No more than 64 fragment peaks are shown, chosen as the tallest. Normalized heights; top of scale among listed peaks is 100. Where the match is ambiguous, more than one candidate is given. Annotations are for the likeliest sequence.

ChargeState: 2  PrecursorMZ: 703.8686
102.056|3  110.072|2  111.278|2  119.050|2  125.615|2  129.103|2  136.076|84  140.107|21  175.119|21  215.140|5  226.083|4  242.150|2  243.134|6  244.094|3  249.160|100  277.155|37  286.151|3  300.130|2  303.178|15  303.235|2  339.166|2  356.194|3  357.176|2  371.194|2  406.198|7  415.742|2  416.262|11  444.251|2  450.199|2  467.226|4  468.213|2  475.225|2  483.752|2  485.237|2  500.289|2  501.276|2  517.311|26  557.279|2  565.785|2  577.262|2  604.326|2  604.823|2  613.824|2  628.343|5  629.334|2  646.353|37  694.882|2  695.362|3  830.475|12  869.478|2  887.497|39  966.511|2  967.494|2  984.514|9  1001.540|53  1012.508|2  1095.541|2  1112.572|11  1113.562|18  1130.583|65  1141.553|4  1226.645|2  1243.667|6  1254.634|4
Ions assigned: imm(E) = 102.056, imm(Y) = 136.076, y1 = 175.119, internal TL = 215.140, internal EN-H2O = 226.083, internal GK[Propionyl] = 242.150, internal LE = 243.134, internal EN = 244.094, a2 = 249.160, b2 = 277.155, y2-NH3 = 286.151, y2 = 303.178, internal LEN-H2O = 339.166, internal NGK[Propionyl] = 356.194, internal LEN = 357.176, internal GK[Propionyl]E = 371.194, b3 = 406.198, y6++ = 415.742, y3 = 416.262, y7++ = 444.251, internal ENGK[Propionyl] = 485.237, y4-NH3 = 500.289, y8++ = 501.276, y4 = 517.311, y9-NH3++ = 557.279, b5 = 577.262, y10-NH3++ = 613.824, y5-H2O = 628.343, y5 = 646.353, parent-NH3++ = 695.362, y6 = 830.475, y7-H2O = 869.478, y7 = 887.497, y8-NH3 = 984.514, y8 = 1001.540, y9-H2O = 1112.572, y9-NH3 = 1113.562, y9 = 1130.583, y10-NH3 = 1226.645, y10 = 1243.667
Proposed sequence: YLENGK[Propionyl]ETLQR
Reliability: 0.90
Alternatives: none
Modifications: propionylation on K6
Precursor mass error: +1.8 ppm
Share of listed intensity explained: 89%
Cleavages seen: 10 of 10
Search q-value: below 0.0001
Observed mass: 1405.723 Da

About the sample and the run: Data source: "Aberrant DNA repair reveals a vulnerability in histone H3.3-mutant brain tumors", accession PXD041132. The sample was obtained from Homo sapiens. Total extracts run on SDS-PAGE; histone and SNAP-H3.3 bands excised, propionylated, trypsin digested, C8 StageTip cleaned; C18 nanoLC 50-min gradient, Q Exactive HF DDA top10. The sample: strain: U2OS; material: cells (histone gel bands from total extract). For digestion, trypsin was used. Spectra were recorded on Q Exactive HF using HCD fragmentation.